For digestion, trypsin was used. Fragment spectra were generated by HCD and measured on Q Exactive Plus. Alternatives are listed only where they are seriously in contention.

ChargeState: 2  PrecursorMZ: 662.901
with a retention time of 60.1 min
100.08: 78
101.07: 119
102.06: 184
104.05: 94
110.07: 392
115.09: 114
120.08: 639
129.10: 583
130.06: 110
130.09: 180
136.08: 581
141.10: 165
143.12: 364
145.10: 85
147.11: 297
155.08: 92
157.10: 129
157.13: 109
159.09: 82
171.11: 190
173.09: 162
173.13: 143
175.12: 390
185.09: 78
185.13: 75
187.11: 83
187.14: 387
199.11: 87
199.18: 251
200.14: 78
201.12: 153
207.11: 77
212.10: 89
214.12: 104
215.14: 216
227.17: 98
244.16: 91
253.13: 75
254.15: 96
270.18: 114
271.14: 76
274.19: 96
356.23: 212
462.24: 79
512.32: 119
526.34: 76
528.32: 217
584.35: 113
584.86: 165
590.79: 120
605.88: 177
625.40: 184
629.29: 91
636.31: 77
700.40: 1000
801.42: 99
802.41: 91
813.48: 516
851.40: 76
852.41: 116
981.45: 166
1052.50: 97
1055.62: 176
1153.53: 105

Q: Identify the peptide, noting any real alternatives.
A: VGIK[GG]LPTVEVR
How sure: near certain

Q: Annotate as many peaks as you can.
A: 175.12 is y1; 274.19 is y2; 700.40 is y6; 813.48 is y7; 1055.62 is y8; 528.32 is y8(2+); 584.86 is y9(2+); 157.10 is b2; 270.18 is b3; 512.32 is b4; 625.40 is b5; 129.10 is a2; 526.34 is int(GIK[GG]L); 102.06 is immonium E

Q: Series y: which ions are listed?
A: y1, y2, y6, y7, y8 and y9.

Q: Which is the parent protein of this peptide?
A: ABC transporter G family member 36 (ABCG36, Q9XIE2), residues 129 to 139; it is shared, with other genes numbering 1.

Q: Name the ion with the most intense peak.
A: The signal at m/z 700.40 corresponds to y6, namely the last 6 residues (PTVEVR), charge 1+.